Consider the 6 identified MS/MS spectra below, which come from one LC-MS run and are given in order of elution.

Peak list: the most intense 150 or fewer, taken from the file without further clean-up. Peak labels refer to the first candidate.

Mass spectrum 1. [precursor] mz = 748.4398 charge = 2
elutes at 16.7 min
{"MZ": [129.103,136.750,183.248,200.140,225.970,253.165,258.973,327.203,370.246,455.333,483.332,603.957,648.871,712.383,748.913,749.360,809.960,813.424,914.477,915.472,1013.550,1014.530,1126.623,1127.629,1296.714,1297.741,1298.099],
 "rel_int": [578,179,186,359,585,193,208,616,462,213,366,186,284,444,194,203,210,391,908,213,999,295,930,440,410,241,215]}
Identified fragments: 712.383 -> y6; 813.424 -> y7; 914.477 -> y8; 1013.550 -> y9; 1126.623 -> y10; 1296.714 -> y12; 648.871 -> y12²⁺; 200.140 -> b2; 370.246 -> b4; 483.332 -> b5; 129.103 -> y1-H2O; 253.165 -> b3-H2O; 455.333 -> a5; 1127.629 -> y10 isotope
Assignment: AKAVIVTTGSQHRK - 90%
Monoisotopic mass: 1494.8631 Da | Measured neutral mass: 1494.865 Da | Residues the ladder does not order: A1-K2, A3-V4, G9-K14

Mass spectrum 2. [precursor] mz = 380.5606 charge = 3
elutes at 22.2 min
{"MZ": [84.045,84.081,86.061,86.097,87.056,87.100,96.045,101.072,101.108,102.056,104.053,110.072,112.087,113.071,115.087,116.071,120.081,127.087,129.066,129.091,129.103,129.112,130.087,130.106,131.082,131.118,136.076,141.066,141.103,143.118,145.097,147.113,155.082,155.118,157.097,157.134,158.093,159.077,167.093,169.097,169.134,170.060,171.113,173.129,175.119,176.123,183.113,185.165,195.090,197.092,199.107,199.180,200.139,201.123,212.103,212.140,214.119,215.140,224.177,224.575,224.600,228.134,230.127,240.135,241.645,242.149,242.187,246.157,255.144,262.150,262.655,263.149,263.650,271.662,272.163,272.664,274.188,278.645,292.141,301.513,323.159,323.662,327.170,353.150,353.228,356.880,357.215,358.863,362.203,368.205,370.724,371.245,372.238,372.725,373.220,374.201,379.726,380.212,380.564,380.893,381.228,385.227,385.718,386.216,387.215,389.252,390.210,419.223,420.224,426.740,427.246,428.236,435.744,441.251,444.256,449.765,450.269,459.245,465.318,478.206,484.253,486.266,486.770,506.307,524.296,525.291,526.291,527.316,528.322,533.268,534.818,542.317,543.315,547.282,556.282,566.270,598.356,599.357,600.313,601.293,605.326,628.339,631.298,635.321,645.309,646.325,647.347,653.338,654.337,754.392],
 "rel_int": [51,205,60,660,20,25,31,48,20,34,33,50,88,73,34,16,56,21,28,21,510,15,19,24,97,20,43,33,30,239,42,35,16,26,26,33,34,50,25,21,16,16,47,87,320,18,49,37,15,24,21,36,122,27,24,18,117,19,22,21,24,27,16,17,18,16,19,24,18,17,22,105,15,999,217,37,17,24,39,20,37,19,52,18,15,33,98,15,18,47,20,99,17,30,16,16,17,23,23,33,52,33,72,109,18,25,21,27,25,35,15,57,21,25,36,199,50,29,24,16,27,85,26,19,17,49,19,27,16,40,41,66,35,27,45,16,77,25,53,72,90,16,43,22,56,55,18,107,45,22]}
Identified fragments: 175.119 -> y1; 542.317 -> y4; 271.662 -> y4²⁺; 385.718 -> y6²⁺; 449.765 -> y7²⁺; 506.307 -> y8²⁺; 534.818 -> y9²⁺; 356.880 -> y9³⁺; 129.066 -> b2; 598.356 -> b6; 158.093 -> y1-NH3; 428.236 -> y3-NH3; 525.291 -> y4-NH3; 263.149 -> y4-NH3²⁺; 441.251 -> y7-NH3²⁺; 465.318 -> b5-H2O; 101.072 -> a2; 357.215 -> internal KLD; 368.205 -> internal PNR; 84.081 -> K-NH3 immonium; 86.097 -> L/I immonium; 87.056 -> N immonium; 101.108 -> K immonium; 112.087 -> R-NH3 immonium; 129.112 -> R immonium; 87.100 -> L/I immonium isotope; 176.123 -> y1 isotope; 263.650 -> y4-NH3²⁺ isotope; 272.163 -> y4²⁺ isotope; 272.664 -> y4²⁺ 2nd isotope; 450.269 -> y7²⁺ isotope; 526.291 -> y4-NH3 isotope; 599.357 -> b6 isotope
Assignment: AGIKLDPNRR - 99%
Monoisotopic mass: 1138.6571 Da | Measured neutral mass: 1138.660 Da | Residues the ladder does not order: L5-D6, P7-R9

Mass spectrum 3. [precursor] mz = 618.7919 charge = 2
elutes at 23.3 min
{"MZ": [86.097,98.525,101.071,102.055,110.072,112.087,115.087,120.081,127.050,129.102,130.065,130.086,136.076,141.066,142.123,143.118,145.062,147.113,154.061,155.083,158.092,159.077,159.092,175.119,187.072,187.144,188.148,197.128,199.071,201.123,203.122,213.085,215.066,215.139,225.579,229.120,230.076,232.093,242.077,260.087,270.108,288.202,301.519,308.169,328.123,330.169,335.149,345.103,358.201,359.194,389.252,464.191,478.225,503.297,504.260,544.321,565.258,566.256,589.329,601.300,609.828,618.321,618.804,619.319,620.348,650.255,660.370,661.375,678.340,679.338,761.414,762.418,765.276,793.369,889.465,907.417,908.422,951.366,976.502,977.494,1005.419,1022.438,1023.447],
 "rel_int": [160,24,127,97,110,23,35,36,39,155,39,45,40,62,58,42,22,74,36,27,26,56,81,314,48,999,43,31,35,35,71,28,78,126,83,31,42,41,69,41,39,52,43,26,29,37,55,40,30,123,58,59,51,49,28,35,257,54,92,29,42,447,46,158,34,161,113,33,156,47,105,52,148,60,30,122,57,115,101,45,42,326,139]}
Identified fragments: 175.119 -> y1; 478.225 -> y4; 565.258 -> y5; 678.340 -> y6; 793.369 -> y7; 907.417 -> y8; 1022.438 -> y9; 215.139 -> b2; 330.169 -> b3; 158.092 -> y1-NH3; 1005.419 -> y9-NH3; 197.128 -> b2-H2O; 187.144 -> a2; 201.123 -> internal IS; 229.120 -> internal ID; 230.076 -> internal DN; 345.103 -> internal DND; 86.097 -> L/I immonium; 112.087 -> R-NH3 immonium; 188.148 -> a2 isotope; 566.256 -> y5 isotope; 679.338 -> y6 isotope; 908.422 -> y8 isotope; 1023.447 -> y9 isotope
Assignment: TIDNDISSTDR - 99%
Monoisotopic mass: 1235.5630 Da | Measured neutral mass: 1235.569 Da | Residues the ladder does not order: T1-I2, S8-D10

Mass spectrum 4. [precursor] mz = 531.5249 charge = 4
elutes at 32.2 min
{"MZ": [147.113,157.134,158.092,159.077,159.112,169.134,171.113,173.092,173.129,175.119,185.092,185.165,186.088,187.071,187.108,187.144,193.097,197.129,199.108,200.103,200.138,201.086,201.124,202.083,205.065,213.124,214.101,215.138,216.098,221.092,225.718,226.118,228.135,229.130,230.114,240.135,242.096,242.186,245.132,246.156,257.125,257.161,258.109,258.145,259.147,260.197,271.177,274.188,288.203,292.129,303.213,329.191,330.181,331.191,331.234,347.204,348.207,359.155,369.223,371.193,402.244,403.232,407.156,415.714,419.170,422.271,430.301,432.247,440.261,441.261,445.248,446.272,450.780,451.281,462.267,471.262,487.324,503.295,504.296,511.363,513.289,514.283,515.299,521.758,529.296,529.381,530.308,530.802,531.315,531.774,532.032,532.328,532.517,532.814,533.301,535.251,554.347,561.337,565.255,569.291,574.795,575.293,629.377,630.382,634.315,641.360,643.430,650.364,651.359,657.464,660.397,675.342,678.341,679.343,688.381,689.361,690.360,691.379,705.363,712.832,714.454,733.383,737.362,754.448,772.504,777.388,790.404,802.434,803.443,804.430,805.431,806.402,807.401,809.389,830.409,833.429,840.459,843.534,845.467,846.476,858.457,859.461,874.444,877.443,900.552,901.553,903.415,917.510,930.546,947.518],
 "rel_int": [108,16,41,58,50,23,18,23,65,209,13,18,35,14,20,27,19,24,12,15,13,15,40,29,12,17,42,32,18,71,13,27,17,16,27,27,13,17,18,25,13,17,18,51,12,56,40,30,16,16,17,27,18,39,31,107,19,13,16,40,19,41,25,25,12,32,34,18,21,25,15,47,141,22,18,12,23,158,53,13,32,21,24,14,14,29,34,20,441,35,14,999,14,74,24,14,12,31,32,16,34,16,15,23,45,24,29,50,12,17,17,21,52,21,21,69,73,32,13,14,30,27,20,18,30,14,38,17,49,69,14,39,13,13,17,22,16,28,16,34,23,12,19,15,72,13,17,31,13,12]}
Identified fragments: 175.119 -> y1; 246.156 -> y2; 347.204 -> y3; 446.272 -> y4; 503.295 -> y5; 650.364 -> y6; 833.429 -> y15²⁺; 675.342 -> y19³⁺; 201.124 -> b2; 258.145 -> b3; 737.362 -> b14²⁺; 158.092 -> y1-NH3; 229.130 -> y2-NH3; 329.191 -> y3-H2O; 330.181 -> y3-NH3; 240.135 -> b3-H2O; 830.409 -> b16-H2O²⁺; 173.129 -> a2; 230.114 -> internal TGA; 258.109 -> internal GAE; 359.155 -> internal TGAE; 371.193 -> internal GAEL; 259.147 -> b3 isotope; 348.207 -> y3 isotope; 504.296 -> y5 isotope
Assignment: VTGAELKDRTDGTEFGVTAR - 99%
Monoisotopic mass: 2122.0655 Da | Measured neutral mass: 2122.070 Da | Residues the ladder does not order: A4-E5, L6-E14

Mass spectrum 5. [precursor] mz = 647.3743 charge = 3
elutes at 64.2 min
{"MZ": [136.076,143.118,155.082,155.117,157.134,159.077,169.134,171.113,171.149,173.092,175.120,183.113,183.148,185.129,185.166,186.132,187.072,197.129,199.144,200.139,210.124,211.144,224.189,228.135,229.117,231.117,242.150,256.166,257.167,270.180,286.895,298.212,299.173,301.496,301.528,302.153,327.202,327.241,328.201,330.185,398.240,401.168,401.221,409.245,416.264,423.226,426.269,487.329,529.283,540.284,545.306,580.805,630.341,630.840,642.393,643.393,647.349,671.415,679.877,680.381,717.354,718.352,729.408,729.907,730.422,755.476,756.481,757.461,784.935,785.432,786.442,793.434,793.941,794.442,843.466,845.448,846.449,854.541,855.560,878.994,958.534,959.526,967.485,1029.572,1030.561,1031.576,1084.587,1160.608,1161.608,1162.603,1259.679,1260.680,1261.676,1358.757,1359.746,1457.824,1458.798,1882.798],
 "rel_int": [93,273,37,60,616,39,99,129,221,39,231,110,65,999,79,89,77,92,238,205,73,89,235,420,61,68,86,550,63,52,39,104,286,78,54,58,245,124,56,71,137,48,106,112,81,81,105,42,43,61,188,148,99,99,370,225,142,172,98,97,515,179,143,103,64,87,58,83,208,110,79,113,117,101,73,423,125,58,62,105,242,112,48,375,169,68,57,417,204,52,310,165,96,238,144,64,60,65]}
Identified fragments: 175.120 -> y1; 416.264 -> y4; 545.306 -> y5; 717.354 -> y7; 845.448 -> y8; 423.226 -> y8²⁺; 958.534 -> y9; 1029.572 -> y10; 1160.608 -> y11; 580.805 -> y11²⁺; 1259.679 -> y12; 630.341 -> y12²⁺; 1358.757 -> y13; 679.877 -> y13²⁺; 1457.824 -> y14; 729.408 -> y14²⁺; 793.434 -> y15²⁺; 185.129 -> b2; 256.166 -> b3; 328.201 -> y3-NH3; 784.935 -> y15-NH3²⁺; 157.134 -> a2; 143.118 -> internal AV-CO; 171.113 -> internal AV; 171.149 -> internal VV-CO; 199.144 -> internal VV; 200.139 -> internal VQ-CO; 228.135 -> internal VQ; 231.117 -> internal VM; 242.150 -> internal AAV; 298.212 -> internal VVV; 299.173 -> internal AVQ; 302.153 -> internal VMA; 327.202 -> internal VQV; 330.185 -> internal VVM; 398.240 -> internal AVQV; 401.221 -> internal VVMA; 426.269 -> internal VQVV; 186.132 -> b2 isotope; 257.167 -> b3 isotope; 630.840 -> y12²⁺ isotope; 680.381 -> y13²⁺ isotope; 718.352 -> y7 isotope; 729.907 -> y14²⁺ isotope; 785.432 -> y15-NH3²⁺ isotope; 793.941 -> y15²⁺ isotope; 794.442 -> y15²⁺ 2nd isotope; 846.449 -> y8 isotope; 1161.608 -> y11 isotope; 1162.603 -> y11 2nd isotope; 1260.680 -> y12 isotope; 1261.676 -> y12 2nd isotope
Assignment: LAAVQVVVMAIKGDEAVAR - 99%
Monoisotopic mass: 1939.0925 Da | Measured neutral mass: 1939.101 Da | Residues the ladder does not order: L1-A2, G13-D14, A16-A18

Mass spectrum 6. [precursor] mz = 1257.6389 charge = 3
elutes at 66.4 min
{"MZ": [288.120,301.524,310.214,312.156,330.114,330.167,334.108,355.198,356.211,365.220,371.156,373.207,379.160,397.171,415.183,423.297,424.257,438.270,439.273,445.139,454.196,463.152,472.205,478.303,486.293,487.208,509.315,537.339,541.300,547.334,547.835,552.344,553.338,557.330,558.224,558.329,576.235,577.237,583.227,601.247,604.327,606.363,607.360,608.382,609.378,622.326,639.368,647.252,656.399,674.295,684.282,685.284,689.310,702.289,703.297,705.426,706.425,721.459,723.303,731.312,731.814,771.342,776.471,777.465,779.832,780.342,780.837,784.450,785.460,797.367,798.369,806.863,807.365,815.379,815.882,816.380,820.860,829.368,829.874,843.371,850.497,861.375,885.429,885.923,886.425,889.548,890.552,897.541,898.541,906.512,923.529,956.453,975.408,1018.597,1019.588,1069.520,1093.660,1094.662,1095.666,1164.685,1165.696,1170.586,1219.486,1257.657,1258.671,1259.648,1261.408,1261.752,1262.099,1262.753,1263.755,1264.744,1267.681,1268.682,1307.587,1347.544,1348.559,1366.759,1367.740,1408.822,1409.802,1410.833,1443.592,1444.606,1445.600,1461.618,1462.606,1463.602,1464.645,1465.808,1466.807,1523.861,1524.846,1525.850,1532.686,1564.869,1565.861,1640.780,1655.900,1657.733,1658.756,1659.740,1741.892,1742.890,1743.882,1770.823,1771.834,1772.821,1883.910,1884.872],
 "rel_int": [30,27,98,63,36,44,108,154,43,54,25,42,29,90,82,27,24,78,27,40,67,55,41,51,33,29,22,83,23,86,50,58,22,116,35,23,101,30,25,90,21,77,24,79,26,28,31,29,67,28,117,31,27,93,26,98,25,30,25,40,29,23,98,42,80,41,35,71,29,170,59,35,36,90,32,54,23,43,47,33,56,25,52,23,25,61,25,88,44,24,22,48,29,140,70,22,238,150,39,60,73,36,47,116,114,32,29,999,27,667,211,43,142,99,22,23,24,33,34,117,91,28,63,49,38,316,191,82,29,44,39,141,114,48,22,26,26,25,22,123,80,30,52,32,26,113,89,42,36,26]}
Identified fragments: 373.207 -> y3; 486.293 -> y4; 557.330 -> y5; 656.399 -> y6; 784.450 -> y7; 897.541 -> y8; 1093.660 -> y10; 547.334 -> y10²⁺; 1261.752 -> y12; 1408.822 -> y13; 1523.861 -> y14; 355.198 -> y3-H2O; 639.368 -> y6-NH3; 415.183 -> b4-NH3; 472.205 -> b5-NH3; 601.247 -> b6-NH3; 702.289 -> b7-NH3; 815.379 -> b8-NH3; 975.408 -> b9-NH3; 1219.486 -> b11-NH3; 674.295 -> b12-NH3²⁺; 1461.618 -> b13-NH3; 731.312 -> b13-NH3²⁺; 779.832 -> b14-NH3²⁺; 1657.733 -> b15-NH3; 829.368 -> b15-NH3²⁺; 1770.823 -> b16-NH3; 885.429 -> b16-H2O²⁺; 1883.910 -> b17-NH3; 288.120 -> internal TGE; 310.214 -> internal PVI; 312.156 -> internal LES-H2O; 330.167 -> internal LES; 334.108 -> internal SMD; 365.220 -> internal PAPV; 423.297 -> internal PVIL; 424.257 -> internal NPVI; 438.270 -> internal PVIQ; 463.152 -> internal ESMD; 478.303 -> internal PAPVI; 537.339 -> internal PVIQV; 606.363 -> internal PAPVIQ; 439.273 -> internal PVIQ isotope; 547.835 -> y10²⁺ isotope; 558.329 -> y5 isotope; 703.297 -> b7-NH3 isotope; 731.814 -> b13-NH3²⁺ isotope; 785.460 -> y7 isotope; 816.380 -> b8-NH3 isotope; 829.874 -> b15-NH3²⁺ isotope; 885.923 -> b16-H2O²⁺ isotope; 886.425 -> b16-H2O²⁺ 2nd isotope; 898.541 -> y8 isotope; 1094.662 -> y10 isotope; 1095.666 -> y10 2nd isotope; 1262.753 -> y12 isotope; 1263.755 -> y12 2nd isotope; 1771.834 -> b16-NH3 isotope
Assignment: QTTTGETLC[+57.0215]DEKNPVILESMDFPAPVIQVAIEPK - 90%
Monoisotopic mass: 3769.8794 Da | Measured neutral mass: 3769.895 Da | Residues the ladder does not order: Q1-M20, P23-A24, P25-V26, E32-K34

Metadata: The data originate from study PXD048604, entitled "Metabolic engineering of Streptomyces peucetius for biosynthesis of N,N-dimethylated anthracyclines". Taxon: Streptomyces peucetius subsp. caesius. Digested with trypsin. Acquisition details: instrument Q Exactive HF, fragmentation HCD.